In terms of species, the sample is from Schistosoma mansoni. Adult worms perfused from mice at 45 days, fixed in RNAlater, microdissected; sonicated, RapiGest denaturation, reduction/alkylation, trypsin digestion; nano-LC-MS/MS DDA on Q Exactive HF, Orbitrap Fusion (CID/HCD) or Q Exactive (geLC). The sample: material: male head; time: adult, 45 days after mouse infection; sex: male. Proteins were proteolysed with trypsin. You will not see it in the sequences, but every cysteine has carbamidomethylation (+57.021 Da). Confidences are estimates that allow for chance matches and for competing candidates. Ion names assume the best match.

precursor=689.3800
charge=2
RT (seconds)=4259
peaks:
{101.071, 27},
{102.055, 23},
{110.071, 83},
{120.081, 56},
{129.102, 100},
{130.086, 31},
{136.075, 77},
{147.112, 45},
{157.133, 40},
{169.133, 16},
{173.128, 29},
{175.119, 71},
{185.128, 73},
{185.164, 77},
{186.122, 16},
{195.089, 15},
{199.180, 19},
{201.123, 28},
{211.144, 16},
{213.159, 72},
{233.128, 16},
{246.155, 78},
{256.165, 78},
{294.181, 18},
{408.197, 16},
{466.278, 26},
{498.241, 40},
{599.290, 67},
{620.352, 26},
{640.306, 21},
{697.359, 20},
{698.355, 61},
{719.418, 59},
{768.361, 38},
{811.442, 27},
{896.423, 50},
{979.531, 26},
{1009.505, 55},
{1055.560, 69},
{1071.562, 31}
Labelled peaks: 101.071 -> imm. Q | 136.075 -> imm. Y | 157.133 -> a2 | 175.119 -> y1 | 185.128 -> b2 | 256.165 -> b3 | 640.306 -> y5 | 768.361 -> y6 | 896.423 -> y7 | 1009.505 -> y8
Best hit: IAALLQQQYSSR (prob. 99%)
Modified residues: none
Chemical formula: C60H100N18O19
Matched intensity: 31%
Bonds covered: 7 of 11
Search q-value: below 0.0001
Neutral mass: 1376.745 Da
Residues the ladder does not order: I1-A2, Q8-S11